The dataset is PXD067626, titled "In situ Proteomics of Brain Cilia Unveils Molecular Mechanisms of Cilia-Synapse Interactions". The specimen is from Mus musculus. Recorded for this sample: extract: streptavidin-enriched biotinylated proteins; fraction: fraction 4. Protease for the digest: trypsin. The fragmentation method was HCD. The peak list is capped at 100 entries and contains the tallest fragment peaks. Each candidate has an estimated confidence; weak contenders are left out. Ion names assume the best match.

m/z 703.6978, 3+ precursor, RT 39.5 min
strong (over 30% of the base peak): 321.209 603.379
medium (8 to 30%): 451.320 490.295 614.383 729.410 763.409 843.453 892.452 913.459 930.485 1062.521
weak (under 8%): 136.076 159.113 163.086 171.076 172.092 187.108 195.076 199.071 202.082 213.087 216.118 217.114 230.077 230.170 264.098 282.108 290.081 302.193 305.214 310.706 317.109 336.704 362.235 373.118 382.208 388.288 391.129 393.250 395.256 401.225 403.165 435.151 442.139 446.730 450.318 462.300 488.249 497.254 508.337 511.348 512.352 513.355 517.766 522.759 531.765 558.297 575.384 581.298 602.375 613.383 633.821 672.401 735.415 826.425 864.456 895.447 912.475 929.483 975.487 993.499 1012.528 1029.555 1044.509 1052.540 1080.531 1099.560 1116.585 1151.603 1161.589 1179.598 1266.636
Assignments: 451.320 is y1 +K[+304.2071], 614.383 is y2 +Y, 729.410 is y3 +D, 843.453 is y4 +N, 930.485 is y5 +S, 1029.555 is y6 +V, 1116.585 is y7 +S, 362.235 is b1 +[+304.2071]-G, 490.295 is b2 +Q, 603.379 is b3 +L, 763.409 is b4 +C[+57.0215], 892.452 is b5 +E, 993.499 is b6 +T, 1080.531 is b7 +S, 1179.598 is b8 +V, 1266.636 is b9 +S, 826.425 is y4-NH3, 912.475 is y5-H2O, 913.459 is y5-NH3, 1012.528 is y6-NH3, 1099.560 is y7-NH3, 975.487 is b6-H2O, 1062.521 is b7-H2O, 1161.589 is b8-H2O, 462.300 is a2, 575.384 is a3, 735.415 is a4, 864.456 is a5, 1052.540 is a7, 1151.603 is a8, 159.113 is internal-SV-CO, 187.108 is internal-SV, 202.082 is internal-SN, 230.077 is internal-ND, 290.081 is internal-C[+57.0215]E, 317.109 is internal-SND, 373.118 is internal-C[+57.0215]ET-H2O, 391.129 is internal-C[+57.0215]ET, 403.165 is internal-LC[+57.0215]E, 136.076 is Y immonium, 305.214 is intact tag
Candidate: [+304.2071]-GQLC[+57.0215]ETSVSNDYK[+304.2071]
Confidence: near certain, 99%
Modifications: a TMTpro tag on the N-terminus, carbamidomethylation on C4 and a TMTpro tag on K13; Mass error: +0.5 ppm; Share of listed intensity explained: 59%; Bond coverage: 12 of 12; Protein match: Protein arginine N-methyltransferase 8 (Prmt8, Q6PAK3); Position in protein: 380-392; Taxon: Mus musculus; Precursor neutral mass: 2108.072 Da